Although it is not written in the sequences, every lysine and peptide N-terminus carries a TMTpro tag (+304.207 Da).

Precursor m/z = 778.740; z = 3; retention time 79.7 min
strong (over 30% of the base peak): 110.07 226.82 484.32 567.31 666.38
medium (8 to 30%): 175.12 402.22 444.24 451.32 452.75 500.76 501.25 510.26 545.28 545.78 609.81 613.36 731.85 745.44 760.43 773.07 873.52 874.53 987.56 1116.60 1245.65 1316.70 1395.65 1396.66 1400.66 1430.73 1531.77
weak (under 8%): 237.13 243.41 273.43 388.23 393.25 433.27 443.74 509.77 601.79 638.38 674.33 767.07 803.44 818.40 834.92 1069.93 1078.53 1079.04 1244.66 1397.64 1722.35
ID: FDVHTNAEQ(+0.98)NLFEPIVR (confident)
Mods: deamidation on Q9; Explained intensity: 61%; Bond coverage: 13 of 16; Neutral mass: 2333.198 Da; Residues the ladder does not order: F1-D2, P14-V16
Fragment ions:
ion	m/z
imm. H	110.07
y1	175.12
internal-VH	237.13
b4++	402.22
b5-H2O++	443.74
b5-H2O++ M+1	444.24
b5++	452.75
y4	484.32
b6-H2O++	500.76
b6-NH3++	501.25
b6++	509.77
b7++	545.28
b2	567.31
b8++	609.81
y5	613.36
a3	638.38
b3	666.38
b9++	674.33
y6	760.43
parent-NH3+++	773.07
b4	803.44
y14++	834.92
y7	873.52
y8	987.56
y9	1116.60
y10	1245.65
y12	1430.73
y13	1531.77

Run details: Proteins were digested with trypsin. These spectra were measured on Orbitrap Fusion Lumos.